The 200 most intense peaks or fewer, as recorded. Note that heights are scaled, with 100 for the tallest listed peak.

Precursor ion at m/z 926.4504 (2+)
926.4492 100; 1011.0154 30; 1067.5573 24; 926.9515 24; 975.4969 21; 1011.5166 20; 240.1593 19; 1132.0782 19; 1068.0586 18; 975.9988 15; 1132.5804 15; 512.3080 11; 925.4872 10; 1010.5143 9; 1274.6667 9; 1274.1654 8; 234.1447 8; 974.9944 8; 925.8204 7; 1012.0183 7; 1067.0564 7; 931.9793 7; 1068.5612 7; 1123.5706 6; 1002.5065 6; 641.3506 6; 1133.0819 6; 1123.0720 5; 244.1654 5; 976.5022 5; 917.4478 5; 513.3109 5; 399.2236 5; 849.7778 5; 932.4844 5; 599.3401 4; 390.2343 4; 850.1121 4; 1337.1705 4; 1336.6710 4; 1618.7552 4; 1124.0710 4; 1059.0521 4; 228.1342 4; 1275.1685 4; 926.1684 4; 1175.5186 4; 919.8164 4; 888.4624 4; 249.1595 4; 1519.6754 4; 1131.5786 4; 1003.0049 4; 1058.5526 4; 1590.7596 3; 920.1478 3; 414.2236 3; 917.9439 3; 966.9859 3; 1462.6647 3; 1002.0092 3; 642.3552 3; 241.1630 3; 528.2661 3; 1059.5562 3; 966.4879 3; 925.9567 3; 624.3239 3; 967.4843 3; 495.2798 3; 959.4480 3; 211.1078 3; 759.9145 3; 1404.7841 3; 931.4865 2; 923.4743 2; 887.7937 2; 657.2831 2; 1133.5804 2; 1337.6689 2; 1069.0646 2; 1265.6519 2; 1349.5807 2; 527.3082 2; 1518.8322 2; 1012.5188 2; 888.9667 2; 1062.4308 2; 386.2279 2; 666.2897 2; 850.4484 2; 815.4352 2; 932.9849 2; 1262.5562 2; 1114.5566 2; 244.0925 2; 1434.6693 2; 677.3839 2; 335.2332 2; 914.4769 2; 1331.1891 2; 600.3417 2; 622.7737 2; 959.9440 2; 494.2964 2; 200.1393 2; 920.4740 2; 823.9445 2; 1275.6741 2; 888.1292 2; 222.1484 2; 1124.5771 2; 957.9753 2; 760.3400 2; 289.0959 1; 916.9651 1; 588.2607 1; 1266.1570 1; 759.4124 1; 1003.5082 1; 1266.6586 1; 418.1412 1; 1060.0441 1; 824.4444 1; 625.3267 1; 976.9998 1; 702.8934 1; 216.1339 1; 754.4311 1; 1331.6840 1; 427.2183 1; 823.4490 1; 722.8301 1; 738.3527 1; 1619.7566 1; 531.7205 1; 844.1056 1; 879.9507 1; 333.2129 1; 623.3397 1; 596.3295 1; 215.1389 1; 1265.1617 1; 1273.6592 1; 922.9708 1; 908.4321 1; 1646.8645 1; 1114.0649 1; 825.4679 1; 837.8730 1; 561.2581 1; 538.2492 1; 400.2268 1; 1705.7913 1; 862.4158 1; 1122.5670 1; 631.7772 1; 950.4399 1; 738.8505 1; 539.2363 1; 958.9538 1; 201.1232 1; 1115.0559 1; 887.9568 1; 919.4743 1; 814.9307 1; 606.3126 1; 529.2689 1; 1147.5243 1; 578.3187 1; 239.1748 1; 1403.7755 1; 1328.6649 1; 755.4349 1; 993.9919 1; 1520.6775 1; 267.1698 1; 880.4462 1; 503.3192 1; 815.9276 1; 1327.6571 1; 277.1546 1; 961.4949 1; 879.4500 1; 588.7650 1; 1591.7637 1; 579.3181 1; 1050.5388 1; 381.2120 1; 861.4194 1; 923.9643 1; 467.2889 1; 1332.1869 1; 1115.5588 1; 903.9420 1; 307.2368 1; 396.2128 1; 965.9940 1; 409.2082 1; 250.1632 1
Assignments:
ion	m/z
precursor²⁺	926.4492
precursor²⁺ isotope	926.9515
y2	234.1447
precursor-H2O²⁺	917.4478
y4	390.2343
b14	1618.7552
b9	1175.5186
b13	1519.6754
a14	1590.7596
precursor-H2O²⁺ isotope	917.9439
b12	1462.6647
b11	1349.5807
b8	1062.4308
b11-H2O²⁺	666.2897
b10	1262.5562
a12	1434.6693
y7	677.3839
b10-H2O²⁺	622.7737
b13²⁺	760.3400
b2	289.0959
b9²⁺	588.2607
b3	418.1412
y2-H2O	216.1339
b12-H2O²⁺	722.8301
b14 isotope	1619.7566
b8²⁺	531.7205
y3	333.2129
b15	1705.7913
b10²⁺	631.7772
a9	1147.5243
b13 isotope	1520.6775
y5	503.3192
b9²⁺ isotope	588.7650
a14 isotope	1591.7637
Potential peptides:
1) (cam)-C(cam)AEIDREMISSLGVSK (0.30)

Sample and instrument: The sample was sourced from Homo sapiens. Experimental condition: material: purified recombinant MRN complex with ATM and DNA; strain: Expi293F (expression host); treatment: BS3 crosslinking with 80 bp dsDNA, ATP and ATM; extract: in-gel trypsin digest. Proteins were subjected to digestion with trypsin. The data come from Orbitrap Exploris 480. Multiply charged fragments may be listed at their singly charged m/z, since the data were charge-deconvoluted.